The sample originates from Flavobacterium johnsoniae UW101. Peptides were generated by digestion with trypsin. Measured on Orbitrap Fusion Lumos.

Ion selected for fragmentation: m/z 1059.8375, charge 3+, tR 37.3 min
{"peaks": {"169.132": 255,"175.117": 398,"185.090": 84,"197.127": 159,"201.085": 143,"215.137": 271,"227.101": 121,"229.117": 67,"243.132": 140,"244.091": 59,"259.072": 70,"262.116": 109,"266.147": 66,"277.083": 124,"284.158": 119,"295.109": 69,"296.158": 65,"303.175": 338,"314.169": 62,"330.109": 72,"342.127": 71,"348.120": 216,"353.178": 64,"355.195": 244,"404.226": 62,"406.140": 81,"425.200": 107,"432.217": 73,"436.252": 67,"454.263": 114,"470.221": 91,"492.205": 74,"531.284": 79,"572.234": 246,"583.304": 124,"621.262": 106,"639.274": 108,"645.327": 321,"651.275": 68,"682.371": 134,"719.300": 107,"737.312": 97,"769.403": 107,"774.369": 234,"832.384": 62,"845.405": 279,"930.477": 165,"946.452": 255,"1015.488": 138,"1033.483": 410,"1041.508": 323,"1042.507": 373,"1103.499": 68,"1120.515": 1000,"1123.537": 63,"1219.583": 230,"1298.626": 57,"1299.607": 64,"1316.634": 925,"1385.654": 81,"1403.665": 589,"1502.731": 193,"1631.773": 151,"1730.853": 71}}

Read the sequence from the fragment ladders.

Precursor: m/z 1059.8375; charge: 3+; neutral mass: 3176.491 Da.

The y ions, taken from the C-terminus, build up from water plus a proton (19.018):
y1 175.117: +156.099 = R
y2 303.175: +128.058 = Q
y3 432.217: +129.042 = E
y4 531.284: +99.067 = V
y5 645.327: +114.043 = N
y6 774.369: +129.042 = E
y7 845.405: +71.036 = A
y8 946.452: +101.047 = T
y9 1033.483: +87.031 = S
y10 1120.515: +87.032 = S
y11 1219.583: +99.068 = V
y12 1316.634: +97.051 = P
y13 1403.665: +87.031 = S
y14 1502.731: +99.066 = V
y15 1631.773: +129.042 = E
y16 1730.853: +99.080 = V
Step from the last y ion to MH+: 1446.64 = an unassigned stretch

b series | from N-terminus | start H+ (1.007):
b2 243.132: +242.125 = perhaps E + L/I, or K + N (order unknown)
b3 314.169: +71.037 = A
b? 737.312: +423.143 = an unassigned stretch

b 737.312 plus y 1730.853 differs from the neutral mass plus two protons by 710.34 = an unassigned stretch

Reading, N- to C-terminus: <242.125>A<423.143><710.34>VEVSPVSSTAENVEQR (unresolved stretches are given as masses).

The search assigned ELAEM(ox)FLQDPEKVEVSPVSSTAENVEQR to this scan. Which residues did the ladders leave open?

EL accounts for the 242.125 gap (calc. 242.127).
EM(ox)F accounts for the 423.143 gap (calc. 423.146).
LQDPEK accounts for the 710.34 gap (calc. 710.360).
Total: 3176.518 Da calculated, 3176.491 Da from the precursor.

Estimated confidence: 99%
Fragment matches:
| m/z | ion |
|---|---|
| 1120.515 | y10 |
| 1316.634 | y12 |
| 1403.665 | y13 |
| 1033.483 | y9 |
| 175.117 | y1 |
| 303.175 | y2 |
| 645.327 | y5 |
| 845.405 | y7 |
| 215.137 | a2 |
| 169.132 | int(PV-CO) |
| 946.452 | y8 |
| 572.234 | b5-H2O |
| 355.195 | int(PEK) |
| 774.369 | y6 |
| 1219.583 | y11 |
| 348.120 | int(AEM(ox)) |
| 1502.731 | y14 |
| 197.127 | int(PV) |
| 1631.773 | y15 |
| 201.085 | int(AE) |
| 243.132 | b2 |
| 682.371 | int(PEKVEV) |
| 277.083 | int(EM(ox)) |
| 583.304 | int(PEKVE) |
| 227.101 | int(PE) |
| 284.158 | int(VSP) |
| 454.263 | int(PEKV) |
| 425.200 | b4-H2O |
| 719.300 | b6-H2O |
| 737.312 | b6 |
| 470.221 | int(DPEK) |
| 185.090 | int(SP) |
| 1385.654 | y13-H2O |
| 531.284 | y4 |
| 432.217 | y3 |
| 330.109 | int(AEM(ox)-H2O) |
| 1730.853 | y16 |
| 342.127 | int(DPE) |
| 259.072 | int(EM(ox)-H2O) |
| 295.109 | int(M(ox)F) |
| 229.117 | int(VE) |
| 266.147 | y4^2 |
| 296.158 | b3-H2O |
| 1299.607 | y12-NH3 |
| 832.384 | b7-H2O |
| 314.169 | b3 |
| 244.091 | int(QD) |
| 1298.626 | y12-H2O |